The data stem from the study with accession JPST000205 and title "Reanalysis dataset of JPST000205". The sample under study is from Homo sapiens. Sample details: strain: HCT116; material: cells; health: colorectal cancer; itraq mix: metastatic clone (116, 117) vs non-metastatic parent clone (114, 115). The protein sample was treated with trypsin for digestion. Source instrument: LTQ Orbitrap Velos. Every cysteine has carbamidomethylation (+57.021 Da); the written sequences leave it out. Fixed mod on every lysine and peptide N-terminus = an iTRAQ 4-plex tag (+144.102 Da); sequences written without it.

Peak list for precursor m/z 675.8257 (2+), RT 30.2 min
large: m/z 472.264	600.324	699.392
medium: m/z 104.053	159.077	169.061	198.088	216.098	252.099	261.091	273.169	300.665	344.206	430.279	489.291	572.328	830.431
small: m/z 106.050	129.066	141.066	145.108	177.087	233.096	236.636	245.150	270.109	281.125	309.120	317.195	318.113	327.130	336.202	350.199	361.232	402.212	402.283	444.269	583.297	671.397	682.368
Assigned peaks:
* 106.050 = y1 +S
* 177.087 = y2 +A
* 273.169 = b1 +Q
* 344.206 = b2 +A
* 472.264 = b3 +Q
* 600.324 = b4 +Q
* 699.392 = b5 +V
* 830.431 = b6 +M
* 159.077 = y2-H2O
* 216.098 = y3-H2O
* 583.297 = b4-NH3
* 682.368 = b5-NH3
* 444.269 = a3
* 572.328 = a4
* 671.397 = a5
* 129.066 = internal GA
* 233.096 = internal ME-CO
* 261.091 = internal ME
* 318.113 = internal MEG
* 104.053 = imm(M)
* 145.108 = tag ion
Leading candidate: QAQQVMEGTGAS
Chance of being right: 0.99
Could also be: none found
PTMs: only the fixed ones; Formula: C51[13C]3H91N16[15N]O21S; Explained intensity: 72%; Cleavages seen: 8 of 11; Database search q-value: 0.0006; Protein: CCR4-NOT transcription complex subunit 1 (CNOT1, A5YKK6); Organism: Homo sapiens; Observed mass: 1349.637 Da; Stretches of unproven order: E7-G10